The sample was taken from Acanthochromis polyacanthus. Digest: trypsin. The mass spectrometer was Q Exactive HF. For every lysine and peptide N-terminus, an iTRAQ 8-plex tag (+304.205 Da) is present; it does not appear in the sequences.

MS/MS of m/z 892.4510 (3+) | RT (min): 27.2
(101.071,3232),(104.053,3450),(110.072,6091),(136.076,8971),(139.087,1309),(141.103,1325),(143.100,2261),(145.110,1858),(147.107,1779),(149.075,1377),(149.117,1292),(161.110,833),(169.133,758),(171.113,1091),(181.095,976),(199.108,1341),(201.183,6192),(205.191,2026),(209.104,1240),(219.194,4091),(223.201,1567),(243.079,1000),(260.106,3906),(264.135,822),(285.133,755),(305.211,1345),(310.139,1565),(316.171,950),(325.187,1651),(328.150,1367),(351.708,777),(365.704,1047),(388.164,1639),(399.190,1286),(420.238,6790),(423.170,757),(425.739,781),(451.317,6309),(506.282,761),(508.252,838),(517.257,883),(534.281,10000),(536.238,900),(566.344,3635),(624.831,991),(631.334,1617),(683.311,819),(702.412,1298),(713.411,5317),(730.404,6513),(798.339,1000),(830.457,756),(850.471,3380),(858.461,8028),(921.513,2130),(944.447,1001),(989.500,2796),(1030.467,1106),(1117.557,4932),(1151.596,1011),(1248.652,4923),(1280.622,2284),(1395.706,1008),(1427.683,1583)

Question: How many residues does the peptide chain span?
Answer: Peptide length = 17 residues.

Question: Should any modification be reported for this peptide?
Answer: No modifications to list.

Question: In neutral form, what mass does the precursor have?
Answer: In daltons, 2674.331, from (m/z − 1.00728) × 3.

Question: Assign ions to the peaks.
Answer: {"Imm-Q": 101.071, "Imm-M": 104.053, "Imm-H": 110.072, "Imm-Y": 136.076, "internal PT-CO": 171.113, "internal PT-H2O": 181.095, "internal PT": 199.108, "internal AH": 209.104, "internal QM": 260.106, "internal HF": 285.133, "cleaved tag": 305.211, "internal PTE-H2O": 310.139, "internal PVQ": 325.187, "internal PTE": 328.150, "internal QMQ": 388.164, "internal PTEA": 399.190, "b1": 420.238, "internal MQY": 423.170, "y4(2+)": 425.739, "y1": 451.317, "a2": 506.282, "b2-NH3": 517.257, "b2": 534.281, "y2": 566.344, "y8(2+)": 624.831, "b3": 631.334, "internal PTEAHF": 683.311, "a4": 702.412, "y3": 713.411, "b4": 730.404, "y4": 850.471, "b5": 858.461, "y5": 921.513, "b6": 989.500, "b7": 1117.557, "y7": 1151.596, "y8": 1248.652, "b8": 1280.622, "y9": 1395.706, "b9": 1427.683}

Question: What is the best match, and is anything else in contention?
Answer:
1. DNPVQMQYFPTEAHFDK 99%

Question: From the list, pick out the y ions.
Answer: y1, y2, y3, y4, y5, y7, y8 and y9.

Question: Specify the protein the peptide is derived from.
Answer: Sodium/potassium-transporting ATPase subunit beta (A0A3Q1F2J2), residues 197 to 213.

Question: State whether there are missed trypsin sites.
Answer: It has none.

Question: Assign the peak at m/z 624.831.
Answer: You are looking at y8(2+) at m/z 624.831, which corresponds to the last 8 residues (PTEAHFDK), charge 2+.